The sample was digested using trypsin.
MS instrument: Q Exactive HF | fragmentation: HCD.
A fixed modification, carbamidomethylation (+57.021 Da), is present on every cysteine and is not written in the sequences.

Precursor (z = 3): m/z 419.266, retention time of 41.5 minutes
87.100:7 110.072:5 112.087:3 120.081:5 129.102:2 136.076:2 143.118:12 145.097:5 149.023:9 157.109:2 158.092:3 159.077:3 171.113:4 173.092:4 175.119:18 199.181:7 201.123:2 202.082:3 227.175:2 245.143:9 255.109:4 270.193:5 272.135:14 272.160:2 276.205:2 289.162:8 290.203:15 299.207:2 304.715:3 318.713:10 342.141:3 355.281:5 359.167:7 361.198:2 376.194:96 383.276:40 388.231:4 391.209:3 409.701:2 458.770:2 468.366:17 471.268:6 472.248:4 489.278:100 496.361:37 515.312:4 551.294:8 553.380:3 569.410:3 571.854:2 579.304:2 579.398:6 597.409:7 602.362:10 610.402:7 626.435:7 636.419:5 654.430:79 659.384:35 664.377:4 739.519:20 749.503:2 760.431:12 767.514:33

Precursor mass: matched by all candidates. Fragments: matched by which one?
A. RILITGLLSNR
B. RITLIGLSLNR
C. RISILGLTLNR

A.

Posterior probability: 0.99
Annotation:
y1: 175.12
y2: 289.16
y3: 376.19
y4: 489.28
y4^2: 245.14
y5: 602.36
y6: 659.38
y7: 760.43
b2: 270.19
b3: 383.28
b4: 496.36
b5: 597.41
b5^2: 299.21
b6: 654.43
b7: 767.51
y1-H2O: 157.11
y1-NH3: 158.09
y2-NH3: 272.14
y3-NH3: 359.17
y4-H2O: 471.27
y4-NH3: 472.25
b5-H2O: 579.40
b5-H2O^2: 290.20
b6-H2O: 636.42
b6-H2O^2: 318.71
b7-H2O: 749.50
a3: 355.28
a4: 468.37
a5: 569.41
a6: 626.44
a7: 739.52
int. GL-CO: 143.12
int. TG: 159.08
int. GL: 171.11
int. IL-CO: 199.18
int. LS: 201.12
int. SN: 202.08
int. IL: 227.18
int. ITG: 272.16
immonium R-NH3: 112.09